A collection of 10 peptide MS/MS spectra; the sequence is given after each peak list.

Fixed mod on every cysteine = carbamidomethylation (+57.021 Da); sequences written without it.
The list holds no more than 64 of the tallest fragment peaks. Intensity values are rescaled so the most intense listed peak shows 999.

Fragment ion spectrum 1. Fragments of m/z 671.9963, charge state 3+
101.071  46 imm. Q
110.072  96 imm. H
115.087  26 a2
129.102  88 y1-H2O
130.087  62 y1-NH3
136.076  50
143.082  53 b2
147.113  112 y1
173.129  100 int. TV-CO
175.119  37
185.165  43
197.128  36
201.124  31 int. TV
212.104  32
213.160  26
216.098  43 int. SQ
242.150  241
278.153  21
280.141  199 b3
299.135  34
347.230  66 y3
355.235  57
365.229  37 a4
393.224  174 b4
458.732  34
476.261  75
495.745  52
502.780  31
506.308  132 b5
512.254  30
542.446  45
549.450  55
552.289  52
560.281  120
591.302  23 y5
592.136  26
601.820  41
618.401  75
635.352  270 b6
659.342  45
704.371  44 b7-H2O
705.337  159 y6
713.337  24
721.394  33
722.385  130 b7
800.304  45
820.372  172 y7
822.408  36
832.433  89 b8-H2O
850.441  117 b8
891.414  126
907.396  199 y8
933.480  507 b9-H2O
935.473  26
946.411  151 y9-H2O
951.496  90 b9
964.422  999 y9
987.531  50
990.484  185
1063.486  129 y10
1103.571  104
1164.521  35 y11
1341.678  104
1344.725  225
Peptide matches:
  AAHILESQTVGSDNDETVK: almost certain
Molecular formula: C83H136N24O34 | Monoisotopic mass: 2012.9651 Da | Order not fixed by the main ion series: D15-E16, T17-V18

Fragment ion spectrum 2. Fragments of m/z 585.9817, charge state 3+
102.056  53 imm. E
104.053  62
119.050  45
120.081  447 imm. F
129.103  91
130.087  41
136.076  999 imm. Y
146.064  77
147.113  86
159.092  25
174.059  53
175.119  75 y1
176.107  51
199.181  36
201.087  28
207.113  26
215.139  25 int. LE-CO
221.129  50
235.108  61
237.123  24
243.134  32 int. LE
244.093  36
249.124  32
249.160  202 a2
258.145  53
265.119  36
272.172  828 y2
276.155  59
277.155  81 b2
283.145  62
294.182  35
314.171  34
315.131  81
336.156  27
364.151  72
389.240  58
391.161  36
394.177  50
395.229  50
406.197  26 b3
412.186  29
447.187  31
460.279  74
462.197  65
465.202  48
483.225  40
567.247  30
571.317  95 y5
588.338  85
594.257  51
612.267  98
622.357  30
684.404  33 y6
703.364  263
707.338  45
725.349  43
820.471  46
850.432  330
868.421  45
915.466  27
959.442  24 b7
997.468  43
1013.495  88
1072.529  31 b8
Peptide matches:
  YLEYDKFLLIADPR: almost certain
Molecular formula: C84H126N18O23 | Monoisotopic mass: 1754.9243 Da | Source protein: 40S ribosomal protein S16, putative (Tb07.29K4.50, Q57VV0) | Species: Trypanosoma brucei | Order not fixed by the main ion series: Y1-L2, Y4-F7, I10-D12

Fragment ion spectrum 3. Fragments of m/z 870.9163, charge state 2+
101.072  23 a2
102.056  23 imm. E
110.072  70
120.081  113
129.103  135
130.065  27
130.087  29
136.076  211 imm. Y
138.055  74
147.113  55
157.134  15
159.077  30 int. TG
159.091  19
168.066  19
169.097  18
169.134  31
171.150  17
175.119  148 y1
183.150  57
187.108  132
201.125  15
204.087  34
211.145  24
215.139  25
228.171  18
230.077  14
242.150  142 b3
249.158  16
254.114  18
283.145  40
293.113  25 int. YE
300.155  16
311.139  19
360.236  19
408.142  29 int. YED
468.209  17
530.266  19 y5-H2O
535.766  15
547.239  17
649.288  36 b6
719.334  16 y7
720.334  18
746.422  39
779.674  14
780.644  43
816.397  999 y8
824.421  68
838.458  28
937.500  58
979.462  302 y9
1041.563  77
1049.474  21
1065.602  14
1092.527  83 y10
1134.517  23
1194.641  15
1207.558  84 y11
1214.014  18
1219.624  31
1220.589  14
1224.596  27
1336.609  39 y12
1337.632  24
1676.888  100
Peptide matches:
  GALYEDLYPGNTGQSR: almost certain
Molecular formula: C75H113N21O27 | Monoisotopic mass: 1739.8115 Da | Source protein: Protein kinase, putative (Tb09.160.0990, Q38FT8) | Species: Trypanosoma brucei | Order not fixed by the main ion series: G1-L3, G10-S15

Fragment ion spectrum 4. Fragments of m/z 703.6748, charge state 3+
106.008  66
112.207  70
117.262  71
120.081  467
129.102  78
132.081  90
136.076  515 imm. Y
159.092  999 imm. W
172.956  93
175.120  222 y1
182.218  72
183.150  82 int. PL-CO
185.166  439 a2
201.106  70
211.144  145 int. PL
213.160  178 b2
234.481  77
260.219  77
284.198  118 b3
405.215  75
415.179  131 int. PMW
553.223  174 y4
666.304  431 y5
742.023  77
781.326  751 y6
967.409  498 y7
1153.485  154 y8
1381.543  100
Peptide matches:
  VIAAYPLPMWWDLMSCR: almost certain
Molecular formula: C98H145N23O23S3 | Monoisotopic mass: 2108.0046 Da | Source protein: VWFA domain-containing protein (Tb07.26A24.970, Q57X62) | Species: Trypanosoma brucei | Order not fixed by the main ion series: V1-I2, A4-M9, M14-C16

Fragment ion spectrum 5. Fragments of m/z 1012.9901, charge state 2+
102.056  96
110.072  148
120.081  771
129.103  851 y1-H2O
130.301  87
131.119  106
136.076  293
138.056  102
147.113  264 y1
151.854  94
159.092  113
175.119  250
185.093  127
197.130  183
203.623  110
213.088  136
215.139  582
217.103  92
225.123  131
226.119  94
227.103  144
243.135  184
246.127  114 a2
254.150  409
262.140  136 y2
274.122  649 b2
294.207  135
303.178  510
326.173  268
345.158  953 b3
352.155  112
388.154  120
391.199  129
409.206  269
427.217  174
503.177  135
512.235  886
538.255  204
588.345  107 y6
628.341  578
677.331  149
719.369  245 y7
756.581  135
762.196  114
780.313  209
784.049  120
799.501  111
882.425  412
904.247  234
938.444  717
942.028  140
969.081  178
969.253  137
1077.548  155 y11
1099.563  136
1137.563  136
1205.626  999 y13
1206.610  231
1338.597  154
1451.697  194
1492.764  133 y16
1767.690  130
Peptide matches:
  ICAMGTSVGASSAIMAAAIDK: highly likely
Molecular formula: C83H145N23O29S3 | Monoisotopic mass: 2023.9741 Da | Source protein: AB hydrolase-1 domain-containing protein (Tb08.26E13.490, Q57X06) | Species: Trypanosoma brucei | Order not fixed by the main ion series: I1-C2, M4-G5, T6-V8, G9-A10, S11-I14, A16-I19

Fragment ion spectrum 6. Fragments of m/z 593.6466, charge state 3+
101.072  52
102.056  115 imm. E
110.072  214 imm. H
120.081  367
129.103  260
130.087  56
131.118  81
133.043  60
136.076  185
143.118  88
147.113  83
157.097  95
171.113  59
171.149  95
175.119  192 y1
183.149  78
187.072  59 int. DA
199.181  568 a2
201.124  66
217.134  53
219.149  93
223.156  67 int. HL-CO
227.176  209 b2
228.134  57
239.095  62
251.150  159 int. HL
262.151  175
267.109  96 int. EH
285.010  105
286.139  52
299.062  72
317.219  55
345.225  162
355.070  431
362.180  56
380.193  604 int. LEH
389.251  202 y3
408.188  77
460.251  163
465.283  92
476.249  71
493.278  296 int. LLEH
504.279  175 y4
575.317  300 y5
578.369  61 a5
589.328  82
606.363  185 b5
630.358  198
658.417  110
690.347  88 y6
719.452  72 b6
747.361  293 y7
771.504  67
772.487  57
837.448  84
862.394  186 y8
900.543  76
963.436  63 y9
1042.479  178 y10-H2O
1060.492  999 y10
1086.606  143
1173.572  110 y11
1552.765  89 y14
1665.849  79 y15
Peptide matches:
  LLLEHLPTDGDADLTR: almost certain
Molecular formula: C77H127N21O27 | Monoisotopic mass: 1777.9210 Da | Source protein: Uncharacterized protein (Tb09.160.4760, Q38ES9) | Species: Trypanosoma brucei | Order not fixed by the main ion series: L3-H5, L14-T15

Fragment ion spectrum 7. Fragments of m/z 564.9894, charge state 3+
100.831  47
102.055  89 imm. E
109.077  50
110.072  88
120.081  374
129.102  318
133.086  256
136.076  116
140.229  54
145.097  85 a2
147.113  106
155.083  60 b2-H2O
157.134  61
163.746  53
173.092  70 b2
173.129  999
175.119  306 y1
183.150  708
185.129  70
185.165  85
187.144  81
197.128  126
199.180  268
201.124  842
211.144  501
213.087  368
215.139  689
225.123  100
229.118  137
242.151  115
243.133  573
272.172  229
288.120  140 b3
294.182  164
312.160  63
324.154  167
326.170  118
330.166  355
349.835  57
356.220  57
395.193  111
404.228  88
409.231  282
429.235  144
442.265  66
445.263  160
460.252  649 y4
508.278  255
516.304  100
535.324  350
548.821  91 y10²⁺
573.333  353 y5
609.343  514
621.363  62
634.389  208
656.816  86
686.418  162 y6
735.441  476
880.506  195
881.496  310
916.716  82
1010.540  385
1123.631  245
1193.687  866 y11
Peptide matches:
  ATDLVPPEIALLGVER: almost certain
Molecular formula: C76H129N19O24 | Monoisotopic mass: 1691.9458 Da | Source protein: Spliceosome-associated protein, putative (Tb06.4M18.90, Q584V6) | Species: Trypanosoma brucei | Order not fixed by the main ion series: A1-T2, L4-V5, P7-A10, G13-E15

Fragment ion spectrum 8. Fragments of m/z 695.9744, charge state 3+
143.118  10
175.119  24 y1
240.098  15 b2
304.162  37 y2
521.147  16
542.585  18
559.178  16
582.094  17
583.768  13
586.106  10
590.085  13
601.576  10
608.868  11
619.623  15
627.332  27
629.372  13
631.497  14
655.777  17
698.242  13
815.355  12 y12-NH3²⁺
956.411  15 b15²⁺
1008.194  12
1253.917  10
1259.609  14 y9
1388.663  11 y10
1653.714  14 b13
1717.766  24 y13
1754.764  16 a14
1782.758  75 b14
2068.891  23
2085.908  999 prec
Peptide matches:
  (-17.03)-QQEAEEERRQQEEEER: highly likely
Molecular formula: C81H128N28O37 | Monoisotopic mass: 2084.8995 Da | Source protein: FYVE-type domain-containing protein (Tb09.211.1950, Q38DV9) | Species: Trypanosoma brucei | Order not fixed by the main ion series: Q1-Q2, A4-E6, R8-E13

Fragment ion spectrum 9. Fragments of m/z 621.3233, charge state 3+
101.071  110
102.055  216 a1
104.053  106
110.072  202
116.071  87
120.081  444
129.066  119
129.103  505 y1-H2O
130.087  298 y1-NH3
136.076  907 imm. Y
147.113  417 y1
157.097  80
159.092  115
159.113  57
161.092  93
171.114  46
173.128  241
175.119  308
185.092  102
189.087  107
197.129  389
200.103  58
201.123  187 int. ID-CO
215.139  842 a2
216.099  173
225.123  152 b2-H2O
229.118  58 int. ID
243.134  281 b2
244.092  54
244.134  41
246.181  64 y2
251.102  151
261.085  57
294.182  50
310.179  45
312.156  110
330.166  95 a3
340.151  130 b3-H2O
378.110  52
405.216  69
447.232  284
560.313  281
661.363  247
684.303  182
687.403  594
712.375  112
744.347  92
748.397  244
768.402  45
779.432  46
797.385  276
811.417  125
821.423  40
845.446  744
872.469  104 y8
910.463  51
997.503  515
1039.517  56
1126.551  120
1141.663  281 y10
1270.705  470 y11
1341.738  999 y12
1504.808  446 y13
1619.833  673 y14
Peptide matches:
  EIDYAELRPAIEESVK: almost certain
Molecular formula: C82H132N20O29 | Monoisotopic mass: 1860.9469 Da | Order not fixed by the main ion series: E1-I2, L7-R8, P9-S14

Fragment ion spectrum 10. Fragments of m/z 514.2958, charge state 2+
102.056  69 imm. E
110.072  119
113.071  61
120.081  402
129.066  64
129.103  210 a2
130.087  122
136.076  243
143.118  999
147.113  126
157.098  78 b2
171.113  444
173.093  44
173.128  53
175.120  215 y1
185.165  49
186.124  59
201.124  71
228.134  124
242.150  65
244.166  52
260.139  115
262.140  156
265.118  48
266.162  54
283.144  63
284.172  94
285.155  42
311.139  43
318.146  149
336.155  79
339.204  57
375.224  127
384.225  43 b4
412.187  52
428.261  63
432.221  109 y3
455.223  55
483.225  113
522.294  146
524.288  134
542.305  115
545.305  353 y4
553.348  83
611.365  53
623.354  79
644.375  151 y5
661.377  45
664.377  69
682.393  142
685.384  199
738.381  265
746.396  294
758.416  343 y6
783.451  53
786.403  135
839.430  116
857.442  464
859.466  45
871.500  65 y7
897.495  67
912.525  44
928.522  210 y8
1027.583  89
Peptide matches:
  VGLNVLQER: almost certain
Molecular formula: C44H78N14O14 | Monoisotopic mass: 1026.5822 Da | Source protein: NUDIX hydrolase, conserved (Tb11.01.1570, Q383U8) | Species: Trypanosoma brucei | Order not fixed by the main ion series: Q7-E8

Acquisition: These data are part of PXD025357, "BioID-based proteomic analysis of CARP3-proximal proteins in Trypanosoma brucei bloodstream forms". Sample: Trypanosoma brucei. Proteins were cut into peptides with trypsin. These spectra were measured on Q Exactive. Peaks come from MaxQuant's processed lists, in which most multiply charged fragments are given as 1+.